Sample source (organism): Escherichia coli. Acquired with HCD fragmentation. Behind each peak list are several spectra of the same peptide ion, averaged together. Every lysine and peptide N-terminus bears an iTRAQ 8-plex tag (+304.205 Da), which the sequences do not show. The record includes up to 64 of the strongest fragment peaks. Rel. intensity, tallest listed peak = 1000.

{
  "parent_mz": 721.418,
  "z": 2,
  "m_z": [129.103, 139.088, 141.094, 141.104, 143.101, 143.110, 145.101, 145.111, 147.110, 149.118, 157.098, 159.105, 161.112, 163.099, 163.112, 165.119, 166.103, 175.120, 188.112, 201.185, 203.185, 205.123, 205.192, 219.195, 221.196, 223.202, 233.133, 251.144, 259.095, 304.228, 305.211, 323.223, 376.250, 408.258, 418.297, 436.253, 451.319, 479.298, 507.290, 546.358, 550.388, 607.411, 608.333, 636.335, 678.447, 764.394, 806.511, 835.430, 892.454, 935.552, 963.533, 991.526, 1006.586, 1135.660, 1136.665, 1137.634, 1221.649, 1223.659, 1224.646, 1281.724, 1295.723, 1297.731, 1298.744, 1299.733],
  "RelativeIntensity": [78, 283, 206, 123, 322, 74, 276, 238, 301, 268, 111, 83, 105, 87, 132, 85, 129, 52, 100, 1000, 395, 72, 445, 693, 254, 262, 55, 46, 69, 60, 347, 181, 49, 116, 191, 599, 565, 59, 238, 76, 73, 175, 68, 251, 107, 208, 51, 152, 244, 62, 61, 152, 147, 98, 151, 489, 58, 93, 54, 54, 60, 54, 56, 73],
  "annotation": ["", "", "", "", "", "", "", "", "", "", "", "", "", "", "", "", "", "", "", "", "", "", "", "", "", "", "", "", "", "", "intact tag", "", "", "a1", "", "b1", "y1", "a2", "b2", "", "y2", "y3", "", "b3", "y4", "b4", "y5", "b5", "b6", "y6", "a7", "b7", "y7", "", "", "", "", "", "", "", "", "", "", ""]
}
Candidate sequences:
#1 MAEQAGVK, probability 99%
Molecular formula: C48[13C]14H108N16[15N]2O18S
Explained intensity: 31%
Cleavages seen: 7 of 7
Protein match: D-amino acid dehydrogenase (dadA, P0A6J5)
Residues: 210-217
Protein's organism: Escherichia coli